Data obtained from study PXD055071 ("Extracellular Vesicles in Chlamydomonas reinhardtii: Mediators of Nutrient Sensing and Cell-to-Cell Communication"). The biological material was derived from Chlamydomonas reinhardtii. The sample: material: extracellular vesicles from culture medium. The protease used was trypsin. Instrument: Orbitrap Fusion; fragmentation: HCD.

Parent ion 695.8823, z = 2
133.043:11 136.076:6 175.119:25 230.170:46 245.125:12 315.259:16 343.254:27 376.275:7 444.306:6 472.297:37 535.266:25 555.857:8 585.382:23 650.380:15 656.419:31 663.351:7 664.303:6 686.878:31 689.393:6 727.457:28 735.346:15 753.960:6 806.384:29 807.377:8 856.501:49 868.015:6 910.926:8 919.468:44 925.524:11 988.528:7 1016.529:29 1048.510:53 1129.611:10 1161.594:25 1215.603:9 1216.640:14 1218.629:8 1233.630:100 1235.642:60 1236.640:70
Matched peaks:
mz,ion
175.119,y1 +R
535.266,y4 +C(cam)LS
664.303,y5 +E
735.346,y6 +A
806.384,y7 +A
919.468,y8 +L
1048.510,y9 +E
343.254,b1 +(tmt)-L
472.297,b2 +E
585.382,b3 +L
656.419,b4 +A
727.457,b5 +A
856.501,b6 +E
1016.529,b7 +C(cam)
1129.611,b8 +L
1216.640,b9 +S
245.125,y2-17
315.259,a1
444.306,a2
988.528,a7
686.878,parent-18(2+)
133.043,immonium C(cam)
230.170,tag ion
Call: (tmt)-LELAAEC(cam)LSR
Confidence: 0.99
Chemical formula: C56[13C]4H104N15[15N]O19S
Calculated mass: 1389.7489 Da
Error: +0.8 ppm
Intensity explained: 61%
Backbone bonds with an ion: 9 of 9
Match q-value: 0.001
Source protein: Coatomer subunit beta' (CHLRE_02g118500v5, A8JGS8)
Taxon: Chlamydomonas reinhardtii
Neutral mass: 1389.750 Da
Order taken from the database: none